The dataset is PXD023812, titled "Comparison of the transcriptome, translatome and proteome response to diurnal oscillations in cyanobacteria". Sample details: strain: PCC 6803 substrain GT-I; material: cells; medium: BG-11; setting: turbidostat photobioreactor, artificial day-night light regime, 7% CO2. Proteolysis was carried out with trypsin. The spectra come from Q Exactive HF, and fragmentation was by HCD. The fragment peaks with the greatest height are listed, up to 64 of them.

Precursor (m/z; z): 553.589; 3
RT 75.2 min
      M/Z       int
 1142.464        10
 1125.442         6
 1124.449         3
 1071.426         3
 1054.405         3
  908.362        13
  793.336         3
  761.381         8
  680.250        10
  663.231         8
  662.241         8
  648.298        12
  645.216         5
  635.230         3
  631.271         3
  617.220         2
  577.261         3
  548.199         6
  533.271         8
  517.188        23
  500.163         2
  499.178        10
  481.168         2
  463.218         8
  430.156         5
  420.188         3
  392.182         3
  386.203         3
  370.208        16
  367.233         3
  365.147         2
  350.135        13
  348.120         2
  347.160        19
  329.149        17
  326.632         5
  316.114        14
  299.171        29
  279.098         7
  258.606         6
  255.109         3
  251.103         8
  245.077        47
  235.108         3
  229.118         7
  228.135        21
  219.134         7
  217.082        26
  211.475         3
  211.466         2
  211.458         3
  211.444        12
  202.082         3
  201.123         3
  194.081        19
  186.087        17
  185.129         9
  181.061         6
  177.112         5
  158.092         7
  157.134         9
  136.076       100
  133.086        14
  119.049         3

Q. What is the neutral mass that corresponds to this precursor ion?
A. 1657.745 Da, calculated as (m/z − 1.00728) × 3.

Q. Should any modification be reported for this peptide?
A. No modification to report.

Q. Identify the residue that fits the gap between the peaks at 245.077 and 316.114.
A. Measured gap 71.037 versus residue mass 71.037: a match to alanine (A).

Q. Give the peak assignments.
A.
- 136.076: imm. Y
- 245.077: b2
- 299.171: internal AIN
- 217.082: a2
- 517.188: b5
- 228.135: internal IN
- 186.087: internal AN
- 370.208: internal AINA
- 316.114: b3
- 350.135: internal DYA
- 908.362: b8
- 1142.464: b10
- 499.178: b5-H2O
- 680.250: b6
- 185.129: internal AI
- 157.134: internal AI-CO
- 662.241: b6-H2O
- 663.231: b6-NH3
- 463.218: internal LDYA
- 251.103: internal SY
- 229.118: internal LD
- 219.134: y2
- 279.098: internal DY
- 158.092: internal AN-CO
- 1125.442: b10-NH3
- 430.156: b4
- 1071.426: b9
- 386.203: y4-H2O
- 1054.405: b9-NH3
- 235.108: internal YA
- 793.336: b7
- 1124.449: b10-H2O
- 202.082: internal NS
- 392.182: internal YLD
- 201.123: y2-H2O
- 500.163: b5-NH3
- 365.147: internal NSY

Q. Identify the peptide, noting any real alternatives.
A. DEANSYLDYAINALS
Estimated probability: 99%
Lower-ranked matches: none found

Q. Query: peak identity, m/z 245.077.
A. That peak, m/z 245.077, is b2: the first 2 residues (DE), charge 1+.

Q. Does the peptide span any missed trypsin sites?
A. Missed sites: 0.